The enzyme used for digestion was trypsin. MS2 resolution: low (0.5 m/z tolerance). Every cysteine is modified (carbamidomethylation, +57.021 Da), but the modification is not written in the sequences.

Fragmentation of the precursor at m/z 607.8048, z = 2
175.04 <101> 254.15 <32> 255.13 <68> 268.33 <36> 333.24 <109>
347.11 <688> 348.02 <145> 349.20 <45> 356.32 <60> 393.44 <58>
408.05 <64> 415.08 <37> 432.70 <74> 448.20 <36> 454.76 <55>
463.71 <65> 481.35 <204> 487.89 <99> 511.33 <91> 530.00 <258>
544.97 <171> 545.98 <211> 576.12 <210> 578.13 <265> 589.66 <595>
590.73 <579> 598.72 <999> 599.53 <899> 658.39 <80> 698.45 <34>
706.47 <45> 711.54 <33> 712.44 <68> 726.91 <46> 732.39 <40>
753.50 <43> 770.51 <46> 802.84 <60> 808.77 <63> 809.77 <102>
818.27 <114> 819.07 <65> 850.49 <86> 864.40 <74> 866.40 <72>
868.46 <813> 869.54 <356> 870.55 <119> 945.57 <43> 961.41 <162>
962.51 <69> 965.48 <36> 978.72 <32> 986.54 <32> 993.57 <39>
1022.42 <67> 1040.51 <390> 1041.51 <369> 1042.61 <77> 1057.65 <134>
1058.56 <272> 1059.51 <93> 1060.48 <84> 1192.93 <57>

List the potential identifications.
RPPPAPHDGDR, high

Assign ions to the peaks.
m/z 175.04: y1
m/z 254.15: b2
m/z 333.24: b3-18
m/z 347.11: y3
m/z 432.70: y8^2
m/z 448.20: b4
m/z 481.35: y9^2
m/z 530.00: y10^2
m/z 598.72: prec-18^2
m/z 753.50: b7
m/z 850.49: b8-18
m/z 864.40: y8
m/z 868.46: b8
m/z 869.54: b8 M+1
m/z 961.41: y9
m/z 962.51: y9 M+1
m/z 1022.42: b10-18
m/z 1040.51: b10
m/z 1058.56: y10
m/z 1059.51: y10 M+1

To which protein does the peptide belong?
Protein PRRC2A (PRRC2A, P48634), residues 1709 to 1719.